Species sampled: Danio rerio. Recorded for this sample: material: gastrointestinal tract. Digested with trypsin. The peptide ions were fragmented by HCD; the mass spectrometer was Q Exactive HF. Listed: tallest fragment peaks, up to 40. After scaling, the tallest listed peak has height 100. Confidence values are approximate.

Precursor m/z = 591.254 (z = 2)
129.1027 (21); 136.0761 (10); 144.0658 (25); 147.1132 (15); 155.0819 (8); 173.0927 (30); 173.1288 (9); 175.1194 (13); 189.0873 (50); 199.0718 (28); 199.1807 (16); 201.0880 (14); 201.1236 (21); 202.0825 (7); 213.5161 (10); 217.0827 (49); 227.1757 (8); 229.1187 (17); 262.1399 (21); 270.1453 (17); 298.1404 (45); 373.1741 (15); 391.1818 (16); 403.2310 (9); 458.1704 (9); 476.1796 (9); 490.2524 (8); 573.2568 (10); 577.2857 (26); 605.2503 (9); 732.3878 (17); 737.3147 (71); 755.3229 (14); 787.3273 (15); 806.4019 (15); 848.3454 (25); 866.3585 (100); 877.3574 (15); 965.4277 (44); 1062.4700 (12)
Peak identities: 147.11 is y1 +K, 262.14 is y2 +D, 391.18 is y3 +E, 490.25 is y4 +V, 577.29 is y5 +S, 737.31 is y6 +C[+57.0215], 866.36 is y7 +E, 965.43 is y8 +V, 217.08 is b2 +DT, 129.10 is y1-H2O, 373.17 is y3-H2O, 848.35 is y7-H2O, 199.07 is b2-H2O, 298.14 is b3-H2O, 189.09 is a2, 173.13 is internal-TV-CO, 201.12 is internal-TV, 229.12 is internal-VE, 476.18 is internal-VEC[+57.0215]S
Matches:
1) DTVEC[+57.0215]SVEDK | 99%
Monoisotopic mass: 1180.4918 Da | Matched intensity: 68% | Cleavages seen: 8 of 9 | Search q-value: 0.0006 | Species: Danio rerio | Precursor neutral mass: 1180.493 Da